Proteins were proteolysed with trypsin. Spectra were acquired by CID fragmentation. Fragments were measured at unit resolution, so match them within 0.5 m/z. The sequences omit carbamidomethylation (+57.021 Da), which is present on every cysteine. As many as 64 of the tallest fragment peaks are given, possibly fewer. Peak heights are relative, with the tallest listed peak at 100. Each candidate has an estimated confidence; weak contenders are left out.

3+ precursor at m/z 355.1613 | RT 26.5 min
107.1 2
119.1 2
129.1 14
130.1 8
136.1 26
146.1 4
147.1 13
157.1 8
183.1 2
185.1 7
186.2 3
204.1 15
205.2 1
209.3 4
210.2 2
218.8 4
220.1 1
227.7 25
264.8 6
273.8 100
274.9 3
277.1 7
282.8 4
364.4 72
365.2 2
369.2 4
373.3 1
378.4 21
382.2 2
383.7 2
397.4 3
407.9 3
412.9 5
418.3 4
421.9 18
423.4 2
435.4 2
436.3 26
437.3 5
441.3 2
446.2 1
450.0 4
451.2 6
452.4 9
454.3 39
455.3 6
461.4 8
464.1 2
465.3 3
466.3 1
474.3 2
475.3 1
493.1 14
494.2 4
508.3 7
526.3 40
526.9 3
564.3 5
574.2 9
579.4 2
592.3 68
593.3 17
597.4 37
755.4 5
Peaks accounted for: 129.1 [y1-H2O], 136.1 [immonium Y], 147.1 [y1], 204.1 [y2], 227.7 [y4^2], 273.8 [y7^3], 277.1 [y5^2], 378.4 [b6-H2O^2], 382.2 [b3], 421.9 [b7-H2O^2], 436.3 [y4-H2O], 437.3 [y4-H2O 13C], 454.3 [y4], 455.3 [y4 13C], 493.1 [b4-H2O], 494.2 [b4-H2O 13C], 592.3 [b5-H2O], 593.3 [b5-H2O 13C]
Best match: EDHEVYSGK
Estimated confidence: confident
Monoisotopic mass: 1062.4618 Da | Residues the ladder does not order: E1-D2, Y6-S7